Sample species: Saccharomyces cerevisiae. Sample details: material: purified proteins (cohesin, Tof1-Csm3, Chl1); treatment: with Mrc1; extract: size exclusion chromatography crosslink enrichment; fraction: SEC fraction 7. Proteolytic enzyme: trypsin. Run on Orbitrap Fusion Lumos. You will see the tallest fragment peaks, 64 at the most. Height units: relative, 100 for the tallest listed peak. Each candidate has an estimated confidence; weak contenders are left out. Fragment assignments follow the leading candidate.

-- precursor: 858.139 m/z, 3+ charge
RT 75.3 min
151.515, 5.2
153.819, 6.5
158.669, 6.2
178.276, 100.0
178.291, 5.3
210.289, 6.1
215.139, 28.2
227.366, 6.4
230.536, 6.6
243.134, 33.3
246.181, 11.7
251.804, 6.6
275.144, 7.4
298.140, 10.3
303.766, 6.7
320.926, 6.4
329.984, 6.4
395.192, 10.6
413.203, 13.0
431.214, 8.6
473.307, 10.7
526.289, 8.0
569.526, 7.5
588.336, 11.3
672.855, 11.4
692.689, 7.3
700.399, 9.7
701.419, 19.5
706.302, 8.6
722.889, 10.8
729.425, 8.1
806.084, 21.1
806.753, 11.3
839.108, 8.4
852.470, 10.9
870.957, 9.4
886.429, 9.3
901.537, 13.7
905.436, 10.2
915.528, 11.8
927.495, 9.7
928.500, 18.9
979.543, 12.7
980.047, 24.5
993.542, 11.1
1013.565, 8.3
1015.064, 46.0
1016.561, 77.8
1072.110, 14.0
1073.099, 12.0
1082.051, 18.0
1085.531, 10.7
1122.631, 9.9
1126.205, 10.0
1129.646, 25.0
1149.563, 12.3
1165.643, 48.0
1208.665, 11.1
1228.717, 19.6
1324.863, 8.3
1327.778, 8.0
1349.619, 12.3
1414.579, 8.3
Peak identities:
y2 +VK 246.181
y4 +NI 473.307
y5 +D 588.336
y6 +I 701.419
y8 +SI 901.537
y9 +D 1016.561
y10 +I 1129.646
y11 +V 1228.717
y12 +V 1327.778
y18²⁺ 979.543
y19²⁺ +A 1015.064
y22²⁺ +STI 1165.643
b2 +LE 243.134
b4 +ST 431.214
b13²⁺ 672.855
b4-H2O 413.203
b5-H2O 526.289
b17-H2O²⁺ 870.957
b18-H2O²⁺ 927.495
a2 215.139
precursor-NH3³⁺ 852.470
y18²⁺ M+1 980.047
Rank 1: LESTIAETQGSKVVIDSIIDNIVK (0.99)
Modified residues: none
Share of listed intensity explained: 49%
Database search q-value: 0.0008
Species: Saccharomyces cerevisiae
Neutral mass: 2571.395 Da
Order taken from the database: L1-E2, S3-T4, E7-K12, S17-I18, N21-I22, V23-K24